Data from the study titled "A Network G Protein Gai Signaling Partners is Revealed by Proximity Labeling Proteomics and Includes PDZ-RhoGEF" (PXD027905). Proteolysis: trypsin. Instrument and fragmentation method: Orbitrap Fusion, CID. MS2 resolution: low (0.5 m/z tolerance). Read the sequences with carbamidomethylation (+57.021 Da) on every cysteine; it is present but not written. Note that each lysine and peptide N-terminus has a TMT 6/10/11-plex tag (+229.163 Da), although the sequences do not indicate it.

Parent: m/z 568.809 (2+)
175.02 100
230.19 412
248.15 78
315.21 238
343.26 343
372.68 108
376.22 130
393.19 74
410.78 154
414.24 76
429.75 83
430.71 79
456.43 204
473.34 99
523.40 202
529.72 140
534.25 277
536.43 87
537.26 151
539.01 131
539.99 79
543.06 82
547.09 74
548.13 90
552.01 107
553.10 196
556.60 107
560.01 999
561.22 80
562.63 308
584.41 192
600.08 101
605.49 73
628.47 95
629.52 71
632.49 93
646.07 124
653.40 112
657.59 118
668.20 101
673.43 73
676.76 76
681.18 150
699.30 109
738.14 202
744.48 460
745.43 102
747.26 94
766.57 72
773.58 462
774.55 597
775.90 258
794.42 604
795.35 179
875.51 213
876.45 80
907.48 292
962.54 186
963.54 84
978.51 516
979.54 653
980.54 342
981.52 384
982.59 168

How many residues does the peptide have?
Residue count: 7.

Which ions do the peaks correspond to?
175.02 is y1, 315.21 is a1, 343.26 is b1, 376.22 is y3-NH3, 393.19 is y3, 456.43 is b2, 560.01 is parent-H2O++, 584.41 is b3, 681.18 is y5, 744.48 is b4, 745.43 is b4 iso1, 794.42 is y6, 795.35 is y6 iso1, 875.51 is b5, 876.45 is b5 iso1, 962.54 is b6, 963.54 is b6 iso1

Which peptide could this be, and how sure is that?
LLQCMSR
Assignment confidence: 99%

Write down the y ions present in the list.
y1, y3, y5 and y6.

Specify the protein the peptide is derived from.
Exosome complex component 10 (EXOSC10, Q01780), residues 80 to 86.

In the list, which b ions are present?
b1, b2, b3, b4, b5 and b6.

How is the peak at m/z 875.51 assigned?
m/z 875.51 is b5: the first 5 residues (LLQCM), charge 1+.